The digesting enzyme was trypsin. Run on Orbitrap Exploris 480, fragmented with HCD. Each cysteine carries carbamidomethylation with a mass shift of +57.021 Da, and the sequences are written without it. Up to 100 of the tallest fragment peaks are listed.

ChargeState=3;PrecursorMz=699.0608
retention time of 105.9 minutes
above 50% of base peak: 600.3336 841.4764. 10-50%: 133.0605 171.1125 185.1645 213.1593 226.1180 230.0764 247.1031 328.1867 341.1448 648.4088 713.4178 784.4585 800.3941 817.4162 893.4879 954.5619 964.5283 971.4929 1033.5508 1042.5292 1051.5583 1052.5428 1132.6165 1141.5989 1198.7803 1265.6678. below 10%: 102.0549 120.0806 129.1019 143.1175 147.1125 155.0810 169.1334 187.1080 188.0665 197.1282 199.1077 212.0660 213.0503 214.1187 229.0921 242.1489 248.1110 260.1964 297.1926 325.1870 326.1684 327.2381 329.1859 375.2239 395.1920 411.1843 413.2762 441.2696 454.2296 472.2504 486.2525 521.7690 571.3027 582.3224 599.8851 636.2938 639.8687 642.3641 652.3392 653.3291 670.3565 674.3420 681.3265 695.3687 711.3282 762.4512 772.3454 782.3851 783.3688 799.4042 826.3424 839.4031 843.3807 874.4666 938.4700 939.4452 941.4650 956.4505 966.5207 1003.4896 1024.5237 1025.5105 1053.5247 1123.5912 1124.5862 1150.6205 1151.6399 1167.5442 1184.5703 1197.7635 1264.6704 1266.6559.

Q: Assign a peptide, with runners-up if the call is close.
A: IGNGNTIFPGAVIGAIPQDLK
P(correct): 90%

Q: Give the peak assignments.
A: imm(F) (120.0806) | y1-H2O (129.1019) | a2 (143.1175) | y1 (147.1125) | PG internal (155.0810) | b2 (171.1125) | PQ internal (226.1180) | GNG internal (229.0921) | IGA internal (242.1489) | y2 (260.1964) | PGAV internal (325.1870) | PQD internal (341.1448) | y3 (375.2239) | IPQD internal (454.2296) | y4-NH3 (486.2525) | y5-H2O (582.3224) | y5 (600.3336) | y13++ (639.8687) | b7-H2O (652.3392) | b7-NH3 (653.3291) | b7 (670.3565) | y6 (713.4178) | y7 (784.4585) | b8-H2O (799.4042) | b8-NH3 (800.3941) | b8 (817.4162) | y8 (841.4764) | y9 (954.5619) | b10 (971.4929) | b11-H2O (1024.5237) | b11-NH3 (1025.5105) | b11 (1042.5292) | b12-H2O (1123.5912) | b12-H2O isotope (1124.5862) | b12 (1141.5989)
Apparently also in the isolation window: VLDLIAHMASVNN, 2+, precursor 698.86. Ions: y1 (133.0605) | b2 (213.1593) | y2 (247.1031) | b3 (328.1867) | b4 (441.2696) | b7 (762.4512) | y8 (843.3807) | b8 (893.4879) | b9 (964.5283) | b10 (1051.5583) | b11 (1150.6205) | y11 (1184.5703) | b12 (1264.6704)